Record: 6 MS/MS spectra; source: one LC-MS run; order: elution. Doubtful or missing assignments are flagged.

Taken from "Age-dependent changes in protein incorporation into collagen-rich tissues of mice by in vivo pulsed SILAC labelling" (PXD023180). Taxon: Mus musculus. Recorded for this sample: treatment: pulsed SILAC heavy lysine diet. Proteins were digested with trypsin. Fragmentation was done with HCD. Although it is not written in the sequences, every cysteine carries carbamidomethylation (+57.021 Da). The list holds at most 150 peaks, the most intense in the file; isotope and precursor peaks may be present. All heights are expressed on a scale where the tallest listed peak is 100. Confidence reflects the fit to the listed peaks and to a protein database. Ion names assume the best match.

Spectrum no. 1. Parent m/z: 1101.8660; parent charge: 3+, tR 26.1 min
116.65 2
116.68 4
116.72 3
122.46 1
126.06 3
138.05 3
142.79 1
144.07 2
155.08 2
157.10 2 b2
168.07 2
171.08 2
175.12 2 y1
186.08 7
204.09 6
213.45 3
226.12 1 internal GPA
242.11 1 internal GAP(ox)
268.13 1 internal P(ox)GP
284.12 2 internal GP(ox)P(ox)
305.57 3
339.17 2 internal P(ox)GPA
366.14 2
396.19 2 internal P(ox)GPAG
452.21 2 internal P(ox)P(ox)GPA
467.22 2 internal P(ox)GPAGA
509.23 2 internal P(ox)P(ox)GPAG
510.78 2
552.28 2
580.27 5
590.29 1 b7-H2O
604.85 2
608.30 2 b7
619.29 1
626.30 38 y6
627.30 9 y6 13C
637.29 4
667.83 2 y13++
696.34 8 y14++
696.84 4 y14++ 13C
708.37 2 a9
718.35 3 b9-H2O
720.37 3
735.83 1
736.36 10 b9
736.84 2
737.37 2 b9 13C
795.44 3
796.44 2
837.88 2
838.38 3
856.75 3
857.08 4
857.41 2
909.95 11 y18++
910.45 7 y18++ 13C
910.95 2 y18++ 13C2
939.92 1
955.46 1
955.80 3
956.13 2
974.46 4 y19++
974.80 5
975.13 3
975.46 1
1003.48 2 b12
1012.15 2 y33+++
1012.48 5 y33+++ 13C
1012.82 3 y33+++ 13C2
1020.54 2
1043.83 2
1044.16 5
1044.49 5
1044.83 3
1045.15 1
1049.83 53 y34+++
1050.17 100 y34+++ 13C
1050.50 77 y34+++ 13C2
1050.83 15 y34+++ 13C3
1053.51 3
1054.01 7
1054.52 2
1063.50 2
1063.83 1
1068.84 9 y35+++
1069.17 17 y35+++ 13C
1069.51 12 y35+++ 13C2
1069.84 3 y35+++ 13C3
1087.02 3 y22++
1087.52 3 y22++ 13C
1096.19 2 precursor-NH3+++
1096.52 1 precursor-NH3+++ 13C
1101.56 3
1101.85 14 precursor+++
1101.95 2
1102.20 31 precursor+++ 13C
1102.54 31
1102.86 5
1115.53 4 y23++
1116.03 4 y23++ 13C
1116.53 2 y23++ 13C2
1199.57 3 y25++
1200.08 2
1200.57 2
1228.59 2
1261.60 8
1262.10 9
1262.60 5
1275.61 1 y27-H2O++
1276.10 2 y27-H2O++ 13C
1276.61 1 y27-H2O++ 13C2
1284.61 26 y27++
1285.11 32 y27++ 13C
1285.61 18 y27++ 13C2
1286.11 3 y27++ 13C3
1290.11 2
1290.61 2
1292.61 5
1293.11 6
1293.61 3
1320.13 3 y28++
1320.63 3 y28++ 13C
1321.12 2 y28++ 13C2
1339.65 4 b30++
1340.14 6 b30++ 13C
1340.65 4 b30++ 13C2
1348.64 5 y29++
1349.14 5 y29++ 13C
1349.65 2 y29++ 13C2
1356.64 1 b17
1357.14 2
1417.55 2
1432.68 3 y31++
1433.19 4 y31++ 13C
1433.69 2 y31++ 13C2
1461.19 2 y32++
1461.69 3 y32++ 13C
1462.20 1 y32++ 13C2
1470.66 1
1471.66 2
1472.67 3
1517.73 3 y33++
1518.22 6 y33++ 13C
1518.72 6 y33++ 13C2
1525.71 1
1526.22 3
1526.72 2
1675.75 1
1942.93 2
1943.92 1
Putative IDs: {"VGP(ox)P(ox)GPAGAP(ox)GPAGPAGEP(ox)GKEGPP(ox)GLRGDP(ox)GSHGR": "leaning"}
Precursor neutral mass: 3302.576 Da

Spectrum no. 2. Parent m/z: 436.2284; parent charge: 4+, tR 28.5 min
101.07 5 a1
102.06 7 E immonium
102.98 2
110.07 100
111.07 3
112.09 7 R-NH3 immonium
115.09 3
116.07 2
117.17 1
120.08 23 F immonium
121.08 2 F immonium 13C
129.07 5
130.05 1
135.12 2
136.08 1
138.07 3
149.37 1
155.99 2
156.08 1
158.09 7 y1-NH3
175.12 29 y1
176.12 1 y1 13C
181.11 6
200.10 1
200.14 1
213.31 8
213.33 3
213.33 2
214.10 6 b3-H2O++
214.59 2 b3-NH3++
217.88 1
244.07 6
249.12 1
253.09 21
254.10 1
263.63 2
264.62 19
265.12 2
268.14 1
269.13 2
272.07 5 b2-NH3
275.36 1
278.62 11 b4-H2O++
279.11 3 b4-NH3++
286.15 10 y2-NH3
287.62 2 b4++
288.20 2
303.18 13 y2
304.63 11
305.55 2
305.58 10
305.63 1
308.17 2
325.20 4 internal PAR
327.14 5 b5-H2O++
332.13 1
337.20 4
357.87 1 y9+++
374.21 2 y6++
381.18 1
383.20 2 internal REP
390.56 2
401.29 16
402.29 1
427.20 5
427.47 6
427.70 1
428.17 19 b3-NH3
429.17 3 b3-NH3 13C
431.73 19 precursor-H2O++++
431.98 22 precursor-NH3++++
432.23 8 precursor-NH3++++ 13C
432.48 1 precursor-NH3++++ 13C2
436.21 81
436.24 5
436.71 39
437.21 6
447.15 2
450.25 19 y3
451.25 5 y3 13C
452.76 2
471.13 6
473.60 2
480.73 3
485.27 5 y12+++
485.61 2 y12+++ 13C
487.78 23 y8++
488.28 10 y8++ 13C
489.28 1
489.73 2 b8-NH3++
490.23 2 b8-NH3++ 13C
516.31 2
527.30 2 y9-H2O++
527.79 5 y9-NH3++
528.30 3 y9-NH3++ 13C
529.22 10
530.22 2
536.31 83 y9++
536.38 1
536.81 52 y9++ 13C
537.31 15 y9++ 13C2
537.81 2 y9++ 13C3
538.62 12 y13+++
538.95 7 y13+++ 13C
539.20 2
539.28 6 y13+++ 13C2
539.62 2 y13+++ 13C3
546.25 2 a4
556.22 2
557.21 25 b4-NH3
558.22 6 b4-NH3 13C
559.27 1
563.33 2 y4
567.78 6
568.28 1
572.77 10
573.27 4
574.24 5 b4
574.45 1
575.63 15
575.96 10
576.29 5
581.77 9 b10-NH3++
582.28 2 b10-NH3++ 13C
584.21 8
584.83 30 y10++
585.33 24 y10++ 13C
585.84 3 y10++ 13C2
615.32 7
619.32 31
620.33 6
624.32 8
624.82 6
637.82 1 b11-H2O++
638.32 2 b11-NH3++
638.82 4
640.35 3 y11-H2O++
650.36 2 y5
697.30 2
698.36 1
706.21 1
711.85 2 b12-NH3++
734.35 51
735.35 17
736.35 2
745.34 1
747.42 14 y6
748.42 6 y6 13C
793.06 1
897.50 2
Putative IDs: {"QCREPPARPSLFQR": "confident"}
Explained intensity: 49%
Precursor neutral mass: 1740.884 Da
Order not shown by the fragments: R3-E4, A7-R8

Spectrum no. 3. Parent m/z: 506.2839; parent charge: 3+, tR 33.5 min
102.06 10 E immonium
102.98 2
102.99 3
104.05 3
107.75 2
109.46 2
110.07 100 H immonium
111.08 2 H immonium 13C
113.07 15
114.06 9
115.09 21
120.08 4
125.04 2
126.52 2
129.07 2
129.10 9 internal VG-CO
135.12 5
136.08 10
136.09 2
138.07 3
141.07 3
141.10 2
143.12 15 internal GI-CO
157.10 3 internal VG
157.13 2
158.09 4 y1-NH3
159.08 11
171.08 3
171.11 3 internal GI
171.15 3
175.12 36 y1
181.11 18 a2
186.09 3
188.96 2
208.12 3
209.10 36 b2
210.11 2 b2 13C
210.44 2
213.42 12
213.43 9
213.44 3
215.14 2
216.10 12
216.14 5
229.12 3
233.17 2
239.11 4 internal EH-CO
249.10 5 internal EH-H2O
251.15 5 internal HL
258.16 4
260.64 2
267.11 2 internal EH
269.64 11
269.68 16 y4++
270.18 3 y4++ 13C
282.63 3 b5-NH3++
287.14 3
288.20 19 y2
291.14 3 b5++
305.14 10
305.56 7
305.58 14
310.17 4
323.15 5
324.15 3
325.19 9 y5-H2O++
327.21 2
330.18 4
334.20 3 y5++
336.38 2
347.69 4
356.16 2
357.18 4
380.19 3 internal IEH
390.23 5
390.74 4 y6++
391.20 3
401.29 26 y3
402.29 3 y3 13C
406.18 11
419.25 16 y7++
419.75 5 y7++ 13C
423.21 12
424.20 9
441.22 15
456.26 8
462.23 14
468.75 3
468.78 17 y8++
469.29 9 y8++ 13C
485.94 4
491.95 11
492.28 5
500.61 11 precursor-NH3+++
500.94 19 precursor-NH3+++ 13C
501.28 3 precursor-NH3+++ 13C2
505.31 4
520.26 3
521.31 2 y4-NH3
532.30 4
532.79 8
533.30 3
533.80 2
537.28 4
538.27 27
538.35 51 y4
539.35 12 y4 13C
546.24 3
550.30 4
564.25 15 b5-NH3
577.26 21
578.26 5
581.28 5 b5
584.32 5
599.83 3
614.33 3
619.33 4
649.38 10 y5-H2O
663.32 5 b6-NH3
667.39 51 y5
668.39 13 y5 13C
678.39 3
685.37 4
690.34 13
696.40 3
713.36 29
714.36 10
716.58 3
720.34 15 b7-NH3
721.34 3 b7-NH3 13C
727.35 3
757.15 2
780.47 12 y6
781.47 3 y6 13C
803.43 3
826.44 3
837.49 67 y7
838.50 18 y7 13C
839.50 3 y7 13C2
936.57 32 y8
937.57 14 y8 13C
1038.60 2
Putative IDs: {"HAN(deam)TRVGIEHLLR": "fairly confident", "HANTRVGIEHLLR at M+1": "doubtful"}
Explained intensity: 59%
Precursor neutral mass: 1515.830 Da
Order not shown by the fragments: H1-A2, N3-R5

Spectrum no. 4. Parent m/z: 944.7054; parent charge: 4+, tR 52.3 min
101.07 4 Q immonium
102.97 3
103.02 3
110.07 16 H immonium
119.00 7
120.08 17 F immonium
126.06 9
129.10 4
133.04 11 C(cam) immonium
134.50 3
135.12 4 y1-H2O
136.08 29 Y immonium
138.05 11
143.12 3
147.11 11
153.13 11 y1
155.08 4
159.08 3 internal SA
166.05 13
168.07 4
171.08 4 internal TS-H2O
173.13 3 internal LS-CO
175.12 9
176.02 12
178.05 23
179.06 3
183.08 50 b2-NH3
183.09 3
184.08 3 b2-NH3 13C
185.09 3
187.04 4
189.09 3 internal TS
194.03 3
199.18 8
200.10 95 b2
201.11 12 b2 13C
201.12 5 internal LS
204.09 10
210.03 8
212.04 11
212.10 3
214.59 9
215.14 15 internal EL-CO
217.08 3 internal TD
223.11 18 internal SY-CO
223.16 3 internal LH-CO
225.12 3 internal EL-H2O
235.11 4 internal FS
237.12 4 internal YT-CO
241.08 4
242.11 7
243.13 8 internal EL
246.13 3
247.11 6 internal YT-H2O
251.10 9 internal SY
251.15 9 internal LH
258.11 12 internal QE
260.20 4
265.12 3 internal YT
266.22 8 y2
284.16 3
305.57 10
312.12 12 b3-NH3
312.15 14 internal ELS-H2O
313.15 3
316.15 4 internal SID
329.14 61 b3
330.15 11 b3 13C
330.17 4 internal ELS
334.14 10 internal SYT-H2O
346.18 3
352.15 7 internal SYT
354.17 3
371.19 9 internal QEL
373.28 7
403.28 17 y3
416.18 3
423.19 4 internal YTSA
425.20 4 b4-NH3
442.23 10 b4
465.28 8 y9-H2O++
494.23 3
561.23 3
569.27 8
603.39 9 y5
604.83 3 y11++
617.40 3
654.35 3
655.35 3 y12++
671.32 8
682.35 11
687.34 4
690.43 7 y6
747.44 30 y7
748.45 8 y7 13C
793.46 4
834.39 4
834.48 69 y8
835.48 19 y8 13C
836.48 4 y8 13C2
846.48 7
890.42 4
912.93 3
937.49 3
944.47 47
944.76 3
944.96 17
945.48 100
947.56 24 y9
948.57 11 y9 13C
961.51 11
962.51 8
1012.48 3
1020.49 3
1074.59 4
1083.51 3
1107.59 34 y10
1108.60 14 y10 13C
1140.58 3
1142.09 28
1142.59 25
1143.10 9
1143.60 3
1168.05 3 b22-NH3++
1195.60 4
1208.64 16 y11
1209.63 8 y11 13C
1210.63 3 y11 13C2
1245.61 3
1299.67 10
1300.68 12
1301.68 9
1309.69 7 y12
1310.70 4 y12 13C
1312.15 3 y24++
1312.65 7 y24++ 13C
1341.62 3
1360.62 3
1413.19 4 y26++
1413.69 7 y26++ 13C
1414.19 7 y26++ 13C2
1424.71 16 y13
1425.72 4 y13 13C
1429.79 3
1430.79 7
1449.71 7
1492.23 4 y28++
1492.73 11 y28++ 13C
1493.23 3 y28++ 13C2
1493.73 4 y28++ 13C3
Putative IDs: {"AQELSYTSATTTDQHGLAEFSIDTTCISGSSLHIK(+6)": "confident"}
Explained intensity: 59%
Precursor neutral mass: 3774.792 Da
Order not shown by the fragments: A1-Q2, S5-T7, S8-A9, T12-I22, S31-L32

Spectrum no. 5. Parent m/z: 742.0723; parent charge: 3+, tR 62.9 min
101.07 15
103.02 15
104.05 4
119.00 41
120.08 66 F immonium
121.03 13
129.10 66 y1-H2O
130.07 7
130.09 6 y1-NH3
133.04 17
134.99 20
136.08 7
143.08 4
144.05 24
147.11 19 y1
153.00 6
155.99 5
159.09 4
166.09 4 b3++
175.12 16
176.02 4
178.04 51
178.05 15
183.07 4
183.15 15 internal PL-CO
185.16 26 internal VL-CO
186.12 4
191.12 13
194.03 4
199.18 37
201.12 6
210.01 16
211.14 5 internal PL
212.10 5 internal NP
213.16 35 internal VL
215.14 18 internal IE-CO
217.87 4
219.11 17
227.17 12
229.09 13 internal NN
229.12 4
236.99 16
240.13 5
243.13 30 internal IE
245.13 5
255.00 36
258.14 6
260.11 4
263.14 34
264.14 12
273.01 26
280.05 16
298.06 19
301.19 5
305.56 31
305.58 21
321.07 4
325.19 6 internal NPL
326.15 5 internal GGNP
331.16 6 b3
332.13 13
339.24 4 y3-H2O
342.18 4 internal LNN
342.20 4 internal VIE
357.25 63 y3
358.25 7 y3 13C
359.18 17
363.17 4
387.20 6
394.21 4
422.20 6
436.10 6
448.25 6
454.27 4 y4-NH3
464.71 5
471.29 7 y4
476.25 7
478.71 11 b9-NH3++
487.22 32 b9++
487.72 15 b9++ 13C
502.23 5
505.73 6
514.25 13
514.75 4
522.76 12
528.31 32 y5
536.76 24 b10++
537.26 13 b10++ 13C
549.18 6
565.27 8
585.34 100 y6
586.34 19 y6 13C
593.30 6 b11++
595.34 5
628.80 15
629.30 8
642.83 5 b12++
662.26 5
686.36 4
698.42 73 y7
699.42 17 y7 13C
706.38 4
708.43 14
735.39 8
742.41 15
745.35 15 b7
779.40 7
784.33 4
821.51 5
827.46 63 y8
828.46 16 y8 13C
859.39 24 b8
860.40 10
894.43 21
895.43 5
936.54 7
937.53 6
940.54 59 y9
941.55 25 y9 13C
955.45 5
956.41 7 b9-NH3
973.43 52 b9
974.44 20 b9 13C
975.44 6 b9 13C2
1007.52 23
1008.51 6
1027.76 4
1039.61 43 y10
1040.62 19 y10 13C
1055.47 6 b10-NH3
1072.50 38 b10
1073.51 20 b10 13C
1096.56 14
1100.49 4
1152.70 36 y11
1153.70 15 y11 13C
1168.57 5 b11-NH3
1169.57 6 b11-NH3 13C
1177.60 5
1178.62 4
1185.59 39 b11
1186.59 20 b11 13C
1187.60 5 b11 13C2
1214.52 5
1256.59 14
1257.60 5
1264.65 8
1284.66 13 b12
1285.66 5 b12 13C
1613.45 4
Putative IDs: {"KSDFN(-nh3)GLNNVLVIELGGNPLK": "tentative", "KSDFNGLN(-nh3)NVLVIELGGNPLK": "doubtful"}
Precursor neutral mass: 2223.195 Da

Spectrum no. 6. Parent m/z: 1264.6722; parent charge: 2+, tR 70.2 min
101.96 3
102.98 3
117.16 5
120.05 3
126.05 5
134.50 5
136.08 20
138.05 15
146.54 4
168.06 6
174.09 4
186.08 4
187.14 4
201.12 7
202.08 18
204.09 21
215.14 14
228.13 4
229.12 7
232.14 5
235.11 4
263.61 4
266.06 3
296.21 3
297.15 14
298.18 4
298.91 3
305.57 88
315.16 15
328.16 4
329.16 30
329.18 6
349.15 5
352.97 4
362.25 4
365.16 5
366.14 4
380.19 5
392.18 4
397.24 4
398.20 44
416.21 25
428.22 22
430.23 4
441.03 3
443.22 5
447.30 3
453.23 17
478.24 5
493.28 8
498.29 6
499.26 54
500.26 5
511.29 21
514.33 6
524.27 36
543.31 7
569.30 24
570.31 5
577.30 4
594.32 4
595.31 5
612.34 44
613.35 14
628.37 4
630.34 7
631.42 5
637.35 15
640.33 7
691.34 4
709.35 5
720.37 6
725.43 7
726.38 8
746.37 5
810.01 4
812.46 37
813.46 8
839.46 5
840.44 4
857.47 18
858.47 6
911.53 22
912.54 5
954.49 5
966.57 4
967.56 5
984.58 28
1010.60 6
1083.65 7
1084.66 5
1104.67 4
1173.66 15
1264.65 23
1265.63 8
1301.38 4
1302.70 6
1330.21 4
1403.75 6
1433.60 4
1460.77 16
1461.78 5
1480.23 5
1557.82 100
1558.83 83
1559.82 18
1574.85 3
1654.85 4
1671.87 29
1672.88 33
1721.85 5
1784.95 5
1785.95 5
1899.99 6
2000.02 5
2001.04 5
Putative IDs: no peptide assigned
Precursor neutral mass: 2527.330 Da